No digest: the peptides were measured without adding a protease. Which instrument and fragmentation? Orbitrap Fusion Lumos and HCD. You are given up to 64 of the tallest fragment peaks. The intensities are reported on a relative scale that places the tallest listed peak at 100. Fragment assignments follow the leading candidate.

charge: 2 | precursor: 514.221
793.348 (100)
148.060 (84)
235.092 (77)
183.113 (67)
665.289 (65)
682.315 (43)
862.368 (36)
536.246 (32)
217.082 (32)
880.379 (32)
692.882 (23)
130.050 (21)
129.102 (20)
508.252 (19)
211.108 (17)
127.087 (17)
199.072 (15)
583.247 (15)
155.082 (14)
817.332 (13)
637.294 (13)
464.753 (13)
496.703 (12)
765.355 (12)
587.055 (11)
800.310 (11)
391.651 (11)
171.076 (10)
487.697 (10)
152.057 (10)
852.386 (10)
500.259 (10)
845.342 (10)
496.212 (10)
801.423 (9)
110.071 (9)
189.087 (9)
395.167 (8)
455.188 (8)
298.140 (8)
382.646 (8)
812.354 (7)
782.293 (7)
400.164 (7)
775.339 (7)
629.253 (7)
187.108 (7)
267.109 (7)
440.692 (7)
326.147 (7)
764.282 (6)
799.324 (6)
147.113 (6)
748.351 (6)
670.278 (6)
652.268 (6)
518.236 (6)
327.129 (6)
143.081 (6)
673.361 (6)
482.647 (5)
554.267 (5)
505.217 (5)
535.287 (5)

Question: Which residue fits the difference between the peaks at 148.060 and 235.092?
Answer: The two peaks differ by 87.032; this matches serine (S), residue mass 87.032.

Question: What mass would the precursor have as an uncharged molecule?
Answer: Take the m/z, subtract 1.00728, multiply what remains by 2, and you get 1026.427 Da.

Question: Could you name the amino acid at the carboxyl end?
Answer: E, that is, glutamate.

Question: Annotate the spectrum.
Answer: y1 at 148.060, y2 at 235.092, y5 at 629.253, y7 at 817.332, b2 at 211.108, b3 at 298.140, b5 at 536.246, b6 at 665.289, b7 at 793.348, b8 at 880.379, b8 2+ at 440.692, y1-H2O at 130.050, y2-H2O at 217.082, y7-H2O at 799.324, y7-NH3 at 800.310, y7-H2O 2+ at 400.164, b5-H2O at 518.236, b7-H2O at 775.339, b8-H2O at 862.368, a2 at 183.113, a5 at 508.252, a6 at 637.294, a7 at 765.355, a8 at 852.386, precursor-H2O 2+ at 505.217, int(ST-H2O) at 171.076, int(VS) at 187.108, int(ST) at 189.087, int(HE) at 267.109, int(STH) at 326.147, int(HEQ) at 395.167, int(STHE) at 455.188, int(THEQ) at 496.212, immonium H at 110.071

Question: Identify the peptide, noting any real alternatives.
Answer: (pyro)-QVSTHEQSE (0.99)

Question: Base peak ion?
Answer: The ion at m/z 793.348 is b7, corresponding to the first 7 residues (QVSTHEQ), charge 1+.